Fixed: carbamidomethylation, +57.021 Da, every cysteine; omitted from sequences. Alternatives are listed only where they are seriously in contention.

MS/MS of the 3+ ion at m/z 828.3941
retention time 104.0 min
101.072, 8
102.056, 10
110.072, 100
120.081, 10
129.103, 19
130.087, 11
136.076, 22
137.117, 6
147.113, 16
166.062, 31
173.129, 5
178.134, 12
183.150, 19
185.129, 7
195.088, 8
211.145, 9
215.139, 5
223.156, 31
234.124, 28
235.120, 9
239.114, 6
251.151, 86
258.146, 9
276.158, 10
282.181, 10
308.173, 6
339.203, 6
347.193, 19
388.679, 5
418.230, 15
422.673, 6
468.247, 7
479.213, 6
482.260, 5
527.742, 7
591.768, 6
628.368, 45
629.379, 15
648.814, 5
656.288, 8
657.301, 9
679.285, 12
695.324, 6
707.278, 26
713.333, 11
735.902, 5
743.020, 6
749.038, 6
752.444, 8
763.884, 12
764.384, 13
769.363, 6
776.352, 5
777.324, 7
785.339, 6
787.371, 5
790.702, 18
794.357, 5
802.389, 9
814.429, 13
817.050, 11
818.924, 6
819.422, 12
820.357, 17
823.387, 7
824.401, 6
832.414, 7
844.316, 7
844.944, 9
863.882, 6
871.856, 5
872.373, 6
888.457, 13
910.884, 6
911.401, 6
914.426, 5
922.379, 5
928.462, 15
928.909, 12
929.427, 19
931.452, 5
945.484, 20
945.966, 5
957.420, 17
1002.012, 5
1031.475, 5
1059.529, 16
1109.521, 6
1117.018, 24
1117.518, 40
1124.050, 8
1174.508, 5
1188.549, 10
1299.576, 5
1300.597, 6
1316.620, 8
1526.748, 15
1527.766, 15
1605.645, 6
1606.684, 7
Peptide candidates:
#1 LHGDYAYHPLQEMNGEPLAAEK, 0.99
Modified residues: none | Mass error: +0.7 ppm | Explained intensity: 63% | Neutral mass: 2482.160 Da | Order taken from the database: D4-A6, P17-L18
Interpreted peaks:
| m/z | ion |
|---|---|
| 101.072 | Q immonium |
| 102.056 | E immonium |
| 110.072 | H immonium |
| 129.103 | y1-H2O+ |
| 130.087 | y1-NH3+ |
| 136.076 | Y immonium |
| 147.113 | y1+ |
| 183.150 | int PL-CO |
| 185.129 | int LA |
| 195.088 | int HG |
| 211.145 | int PL |
| 223.156 | a2+ |
| 235.120 | int HP |
| 251.151 | b2+ |
| 258.146 | y2-H2O+ |
| 276.158 | y2+ |
| 282.181 | int PLA |
| 308.173 | b3+ |
| 339.203 | int PLQ |
| 347.193 | y3+ |
| 418.230 | y4+ |
| 468.247 | int PLQE |
| 479.213 | b8++ |
| 482.260 | int PLAAE |
| 527.742 | b9++ |
| 628.368 | y6+ |
| 657.301 | b6+ |
| 713.333 | int PLQEMN |
| 763.884 | y14++ |
| 764.384 | y14++ isotope |
| 769.363 | b13-H2O++ |
| 790.702 | y21+++ |
| 814.429 | y8+ |
| 820.357 | b7+ |
| 832.414 | y15++ |
| 863.882 | b15++ |
| 928.462 | y9+ |
| 929.427 | a8+ |
| 957.420 | b8+ |
| 1059.529 | y10+ |
| 1117.018 | y20++ |
| 1117.518 | y20++ isotope |
| 1188.549 | y11+ |
| 1299.576 | y12-NH3+ |
| 1316.620 | y12+ |
| 1526.748 | y14+ |

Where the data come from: The analysed material came from Homo sapiens. Conditions of this sample: material: cultured cells; method: SILAC triplex (light, medium, heavy), Q Exactive HCD DDA; mixed cell types: embryonic stem cells, embryonic stem cell-derived MSC, bone marrow-derived MSC; extract: cytosolic protein fraction; fraction: 3. For digestion, trypsin was used. These are HCD spectra.